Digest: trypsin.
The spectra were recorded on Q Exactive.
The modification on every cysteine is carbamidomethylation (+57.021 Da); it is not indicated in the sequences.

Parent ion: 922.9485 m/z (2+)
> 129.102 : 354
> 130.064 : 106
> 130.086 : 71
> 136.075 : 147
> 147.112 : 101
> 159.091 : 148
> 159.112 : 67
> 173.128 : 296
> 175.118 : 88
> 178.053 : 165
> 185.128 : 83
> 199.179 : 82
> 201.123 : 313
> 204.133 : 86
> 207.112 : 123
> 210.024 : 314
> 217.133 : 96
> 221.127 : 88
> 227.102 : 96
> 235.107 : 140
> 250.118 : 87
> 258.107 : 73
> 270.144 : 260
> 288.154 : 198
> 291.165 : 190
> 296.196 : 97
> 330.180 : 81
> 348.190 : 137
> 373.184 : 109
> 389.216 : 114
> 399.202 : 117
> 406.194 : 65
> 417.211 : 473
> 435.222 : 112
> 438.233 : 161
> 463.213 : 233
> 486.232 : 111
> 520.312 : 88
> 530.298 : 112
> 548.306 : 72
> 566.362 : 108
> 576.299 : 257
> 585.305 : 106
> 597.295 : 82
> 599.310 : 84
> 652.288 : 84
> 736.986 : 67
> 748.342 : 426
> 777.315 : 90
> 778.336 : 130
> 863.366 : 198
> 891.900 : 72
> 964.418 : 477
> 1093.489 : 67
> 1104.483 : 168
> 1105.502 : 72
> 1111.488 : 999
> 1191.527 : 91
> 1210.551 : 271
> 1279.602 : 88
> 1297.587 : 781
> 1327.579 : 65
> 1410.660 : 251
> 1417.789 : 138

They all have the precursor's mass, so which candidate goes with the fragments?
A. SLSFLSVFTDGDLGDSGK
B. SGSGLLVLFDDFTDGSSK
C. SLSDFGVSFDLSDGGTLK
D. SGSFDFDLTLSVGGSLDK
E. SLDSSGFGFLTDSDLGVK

Select A (SLSFLSVFTDGDLGDSGK).

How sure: 99%
Fragment ions: 129.102 is y1-H2O; 130.086 is y1-NH3; 147.112 is y1; 173.128 is a2; 201.123 is b2; 204.133 is y2; 207.112 is int SF-CO; 235.107 is int SF; 270.144 is b3-H2O; 288.154 is b3; 291.165 is y3; 330.180 is int LSF-H2O; 348.190 is int LSF; 406.194 is y4; 417.211 is b4-H2O; 435.222 is b4; 463.213 is y5; 520.312 is a5; 530.298 is b5-H2O; 548.306 is b5; 576.299 is y6; 748.342 is y8; 863.366 is y9; 964.418 is y10; 1093.489 is y11-H2O; 1111.488 is y11; 1210.551 is y12; 1297.587 is y13; 1410.660 is y14